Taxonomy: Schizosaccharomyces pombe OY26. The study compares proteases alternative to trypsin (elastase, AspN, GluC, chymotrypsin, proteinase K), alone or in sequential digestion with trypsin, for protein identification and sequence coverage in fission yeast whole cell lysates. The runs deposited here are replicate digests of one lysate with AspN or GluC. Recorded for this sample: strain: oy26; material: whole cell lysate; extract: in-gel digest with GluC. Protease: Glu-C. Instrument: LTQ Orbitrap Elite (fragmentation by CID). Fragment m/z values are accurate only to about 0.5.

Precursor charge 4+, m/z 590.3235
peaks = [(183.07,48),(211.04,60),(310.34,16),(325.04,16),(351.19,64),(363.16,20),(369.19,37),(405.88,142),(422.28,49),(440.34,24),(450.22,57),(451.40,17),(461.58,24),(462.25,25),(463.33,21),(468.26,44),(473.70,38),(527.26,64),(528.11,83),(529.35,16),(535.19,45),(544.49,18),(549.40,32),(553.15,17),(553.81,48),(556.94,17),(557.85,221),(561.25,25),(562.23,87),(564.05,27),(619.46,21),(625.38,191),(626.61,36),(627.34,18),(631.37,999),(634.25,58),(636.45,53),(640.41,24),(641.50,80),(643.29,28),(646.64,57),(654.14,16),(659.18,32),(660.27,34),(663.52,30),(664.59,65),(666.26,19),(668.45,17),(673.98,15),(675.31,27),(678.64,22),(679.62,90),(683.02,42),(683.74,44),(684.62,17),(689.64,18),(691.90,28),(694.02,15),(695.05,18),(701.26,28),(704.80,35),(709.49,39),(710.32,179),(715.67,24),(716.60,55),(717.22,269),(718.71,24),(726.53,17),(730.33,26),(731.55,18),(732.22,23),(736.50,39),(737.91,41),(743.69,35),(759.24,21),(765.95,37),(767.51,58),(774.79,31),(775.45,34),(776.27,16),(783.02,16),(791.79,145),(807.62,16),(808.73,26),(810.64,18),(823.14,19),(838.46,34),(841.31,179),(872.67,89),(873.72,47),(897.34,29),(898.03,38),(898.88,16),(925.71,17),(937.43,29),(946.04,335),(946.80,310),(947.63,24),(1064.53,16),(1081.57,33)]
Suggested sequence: [+26.0157]-LATGVPIVYHLDKDGKYVSKE
Match probability: 75%
Close rivals: another sequence or form - 25%
Assigned peaks: 462.25 -> y4, 625.38 -> y5, 405.88 -> y7++, 641.50 -> y11++, 710.32 -> y12++, 791.79 -> y13++, 528.11 -> y13+++, 841.31 -> y14++, 946.04 -> y16++, 631.37 -> y16+++, 211.04 -> b2, 369.19 -> b4, 468.26 -> b5, 351.19 -> b4-H2O, 450.22 -> b5-H2O, 451.40 -> b5-H2O isotope